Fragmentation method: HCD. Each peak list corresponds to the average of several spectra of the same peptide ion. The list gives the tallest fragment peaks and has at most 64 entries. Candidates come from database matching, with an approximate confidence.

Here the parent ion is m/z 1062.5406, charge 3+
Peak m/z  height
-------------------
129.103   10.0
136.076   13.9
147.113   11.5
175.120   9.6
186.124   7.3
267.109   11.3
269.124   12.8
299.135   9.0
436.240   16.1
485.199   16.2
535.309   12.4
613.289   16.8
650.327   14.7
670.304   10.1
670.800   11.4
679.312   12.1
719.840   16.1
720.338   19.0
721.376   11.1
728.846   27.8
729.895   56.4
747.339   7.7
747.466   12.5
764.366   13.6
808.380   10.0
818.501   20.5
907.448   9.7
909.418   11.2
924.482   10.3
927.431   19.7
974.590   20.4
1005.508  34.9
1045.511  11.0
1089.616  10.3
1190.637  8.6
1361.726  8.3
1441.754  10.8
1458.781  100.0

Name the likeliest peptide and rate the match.
1. EHGLNVNYSQTNVASLPGNTDGVALVVSTTK (confidence 0.99)

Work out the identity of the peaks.
1458.781 (y15), 729.895 (y15++), 728.846 (b13++), 818.501 (y8), 974.590 (y10), 927.431 (b8), 720.338 (b13-NH3++), 613.289 (b11-H2O++), 485.199 (internal PGNTD), 436.240 (y4), 719.840 (b13-H2O++), 650.327 (b6), 136.076 (imm Y), 764.366 (b7), 269.124 (internal PGN), 747.466 (y7), 535.309 (y5), 679.312 (b12++), 147.113 (y1), 670.800 (b12-NH3++), 267.109 (b2), 909.418 (b8-H2O), 721.376 (y15-NH3++), 1441.754 (y15-NH3), 1089.616 (y11), 670.304 (b12-H2O++), 129.103 (y1-H2O), 1361.726 (y14), 747.339 (b7-NH3)

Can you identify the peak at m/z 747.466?
The peak at m/z 747.466 comes from y7, that is, the last 7 residues (LVVSTTK), charge 1+.

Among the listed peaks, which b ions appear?
b2, b6, b7, b8, b12 and b13.